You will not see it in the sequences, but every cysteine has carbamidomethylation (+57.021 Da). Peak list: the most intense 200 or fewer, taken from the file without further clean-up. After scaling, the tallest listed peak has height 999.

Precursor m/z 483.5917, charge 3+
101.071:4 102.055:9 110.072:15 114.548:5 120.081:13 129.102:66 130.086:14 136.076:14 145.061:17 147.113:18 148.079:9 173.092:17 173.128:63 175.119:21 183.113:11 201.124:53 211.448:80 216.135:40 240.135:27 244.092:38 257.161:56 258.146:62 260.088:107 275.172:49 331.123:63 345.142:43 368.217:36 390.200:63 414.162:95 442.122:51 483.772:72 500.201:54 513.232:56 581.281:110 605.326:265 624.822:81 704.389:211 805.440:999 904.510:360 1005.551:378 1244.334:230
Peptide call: ISGDATVTVSKDQK (confidence 0.99)
PTMs: none; Elemental formula: C60H105N17O24; Calculated mass: 1447.7518 Da; Share of listed intensity explained: 78%; Neutral mass: 1447.753 Da
Fragment annotation: 101.071 imm Q, 129.102 y1-H2O, 130.086 y1-NH3, 145.061 SG internal, 147.113 y1, 173.092 AT internal, 173.128 a2, 183.113 b2-H2O, 201.124 b2, 216.135 SK internal, 240.135 b3-H2O, 244.092 DQ internal, 257.161 y2-H2O, 258.146 b3, 260.088 SGD internal, 275.172 y2, 331.123 SGDA internal, 345.142 GDAT internal, 390.200 y3, 605.326 y5, 624.822 y12^2+, 704.389 y6, 805.440 y7, 904.510 y8, 1005.551 y9

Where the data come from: In terms of species, the sample is from Polytomella sp. SAG 198.80. The sample: strain: SAG 198.80; material: cells; medium: HBP medium with butyrate (1 gC/L); time: exponential growth phase. The digestion used trypsin. The measurements were made on Q Exactive HF.